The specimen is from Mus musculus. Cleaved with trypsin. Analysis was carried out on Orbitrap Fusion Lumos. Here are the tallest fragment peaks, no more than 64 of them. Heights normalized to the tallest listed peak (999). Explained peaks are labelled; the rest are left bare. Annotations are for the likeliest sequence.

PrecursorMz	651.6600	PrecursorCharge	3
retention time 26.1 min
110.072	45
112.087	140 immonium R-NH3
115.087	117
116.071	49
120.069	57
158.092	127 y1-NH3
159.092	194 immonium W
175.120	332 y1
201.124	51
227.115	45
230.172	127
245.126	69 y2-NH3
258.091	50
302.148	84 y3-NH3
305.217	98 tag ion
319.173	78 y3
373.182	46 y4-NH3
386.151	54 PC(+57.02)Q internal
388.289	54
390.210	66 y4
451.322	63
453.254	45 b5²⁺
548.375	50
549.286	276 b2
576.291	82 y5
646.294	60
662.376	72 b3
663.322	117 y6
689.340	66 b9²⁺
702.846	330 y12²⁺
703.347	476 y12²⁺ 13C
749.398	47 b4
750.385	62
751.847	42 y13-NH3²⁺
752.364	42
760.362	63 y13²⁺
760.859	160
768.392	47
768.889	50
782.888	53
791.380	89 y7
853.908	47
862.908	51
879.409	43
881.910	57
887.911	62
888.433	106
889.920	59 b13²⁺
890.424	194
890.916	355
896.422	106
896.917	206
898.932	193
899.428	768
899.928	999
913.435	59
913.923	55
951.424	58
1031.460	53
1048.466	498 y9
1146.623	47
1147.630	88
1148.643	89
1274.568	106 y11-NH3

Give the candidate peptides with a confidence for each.
* (+304.21)-EDISRPC(+57.02)QSWAGSR, very high, 99%

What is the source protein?
NMDA receptor synaptonuclear signaling and neuronal migration factor (Nsmf, Q99NF2), residues 150 to 163.